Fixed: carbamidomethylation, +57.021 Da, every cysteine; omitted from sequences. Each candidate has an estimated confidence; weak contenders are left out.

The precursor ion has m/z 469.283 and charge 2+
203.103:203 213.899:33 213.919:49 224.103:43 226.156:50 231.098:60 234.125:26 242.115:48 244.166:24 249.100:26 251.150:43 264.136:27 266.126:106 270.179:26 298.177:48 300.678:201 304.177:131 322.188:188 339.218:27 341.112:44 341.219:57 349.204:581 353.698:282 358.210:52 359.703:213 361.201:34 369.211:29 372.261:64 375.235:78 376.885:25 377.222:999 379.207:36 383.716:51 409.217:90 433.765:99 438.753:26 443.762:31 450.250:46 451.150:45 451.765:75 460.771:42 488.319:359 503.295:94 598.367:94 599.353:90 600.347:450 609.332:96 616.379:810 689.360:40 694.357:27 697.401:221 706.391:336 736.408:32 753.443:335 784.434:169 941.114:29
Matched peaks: y5++ (377.222); y4+ (616.379); y3+ (488.319); y5+ (753.443); b3+ (322.188); b3-H2O+ (304.177); internal-HQ (266.126); y6++ (433.765); y4-H2O+ (598.367); y4-NH3+ (599.353); y2+ (375.235); y2-NH3+ (358.210); b4+ (450.250); internal-LH (251.150); parent-NH3++ (460.771); internal-LHQ (379.207); y5-NH3+ (736.408)
Hits:
  ALHQLK[Lactyl]R (90%)
Chemical formula: C41H72N14O11; Monoisotopic mass: 936.5505 Da; Matched intensity: 47%; Cleavages seen: 5 of 6; Order taken from the database: K6-R7

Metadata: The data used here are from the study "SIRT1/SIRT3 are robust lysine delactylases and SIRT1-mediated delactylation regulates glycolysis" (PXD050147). The sample analysed here came from Homo sapiens. Sample conditions: strain: HepG2; material: cells; health: hepatoblastoma; genotype: SIRT1 knockout; extract: lysine lactylation peptide enrichment (pan anti-Kla). The proteins underwent trypsin digestion. Instrument used: Q Exactive HF. Fragmentation used: HCD.